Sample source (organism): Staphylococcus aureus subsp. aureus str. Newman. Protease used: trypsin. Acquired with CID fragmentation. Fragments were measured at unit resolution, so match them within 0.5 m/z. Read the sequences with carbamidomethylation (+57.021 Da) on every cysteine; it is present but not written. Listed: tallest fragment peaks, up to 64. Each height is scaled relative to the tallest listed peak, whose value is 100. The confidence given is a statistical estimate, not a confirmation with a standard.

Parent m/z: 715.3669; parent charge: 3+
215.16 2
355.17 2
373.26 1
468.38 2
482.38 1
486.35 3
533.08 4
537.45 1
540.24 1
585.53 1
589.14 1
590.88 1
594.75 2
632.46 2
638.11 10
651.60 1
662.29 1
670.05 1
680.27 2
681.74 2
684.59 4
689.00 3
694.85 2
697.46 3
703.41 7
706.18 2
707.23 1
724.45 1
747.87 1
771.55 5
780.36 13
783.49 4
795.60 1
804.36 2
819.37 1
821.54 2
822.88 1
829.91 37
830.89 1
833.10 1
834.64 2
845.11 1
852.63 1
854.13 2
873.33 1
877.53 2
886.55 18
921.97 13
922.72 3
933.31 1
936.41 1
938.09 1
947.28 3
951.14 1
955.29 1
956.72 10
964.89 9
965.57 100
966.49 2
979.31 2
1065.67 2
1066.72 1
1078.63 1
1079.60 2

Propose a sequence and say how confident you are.
1) TLSAIVEQNHDDNGIVWPK[Label:13C(6)15N(2)] [99%]

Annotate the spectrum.
mz,ion
821.54,y7
780.36,y13^2+
829.91,y14^2+
886.55,y15^2+
921.97,y16^2+
965.57,y17^2+
486.35,b5
854.13,b16^2+
947.28,b17^2+
632.46,y5-H2O
771.55,y13-H2O^2+
877.53,y15-H2O^2+
638.11,y17-H2O^3+
355.17,b4-H2O
468.38,b5-H2O
956.72,b9 or y17-H2O^2+

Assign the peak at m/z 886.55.
Ion y15^2+ is the peak at m/z 886.55: the last 15 residues (IVEQNHDDNGIVWPK), charge 2+.

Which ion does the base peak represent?
m/z 965.57 is y17^2+: the last 17 residues (SAIVEQNHDDNGIVWPK), charge 2+.

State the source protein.
Proline--tRNA ligase (proS, A6QGG3), residues 447 to 465.

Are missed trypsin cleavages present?
None present.